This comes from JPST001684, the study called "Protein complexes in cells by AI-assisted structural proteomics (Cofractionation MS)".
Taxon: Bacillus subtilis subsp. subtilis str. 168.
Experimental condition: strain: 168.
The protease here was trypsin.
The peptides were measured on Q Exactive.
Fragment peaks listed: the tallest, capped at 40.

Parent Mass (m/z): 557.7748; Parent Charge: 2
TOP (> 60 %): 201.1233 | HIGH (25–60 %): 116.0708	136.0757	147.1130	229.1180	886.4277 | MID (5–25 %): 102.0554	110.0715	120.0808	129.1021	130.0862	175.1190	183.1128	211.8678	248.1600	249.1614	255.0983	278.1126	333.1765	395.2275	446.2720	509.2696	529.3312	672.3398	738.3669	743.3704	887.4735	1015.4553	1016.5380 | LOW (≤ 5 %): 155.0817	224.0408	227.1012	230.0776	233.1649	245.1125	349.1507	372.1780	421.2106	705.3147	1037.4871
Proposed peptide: VEE[Methyl]AYNFTK
Estimated confidence: 0.90
Calculated monoisotopic mass: 1113.5342 Da; Precursor error: +0.7 ppm; Share of listed intensity explained: 68%; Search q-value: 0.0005; Source protein: Small ribosomal subunit protein uS2 (rpsB, P21464); Species: Bacillus subtilis; Measured neutral mass: 1113.535 Da
Peak identities:
m/z 102.06: immonium E
m/z 120.08: immonium F
m/z 129.10: y1-H2O
m/z 130.09: y1-NH3
m/z 136.08: immonium Y
m/z 147.11: y1
m/z 201.12: a2
m/z 229.12: b2
m/z 248.16: y2
m/z 278.11: int. YN
m/z 349.15: int. AYN
m/z 372.18: b3
m/z 395.23: y3
m/z 509.27: y4
m/z 672.34: y5
m/z 743.37: y6
m/z 886.43: y7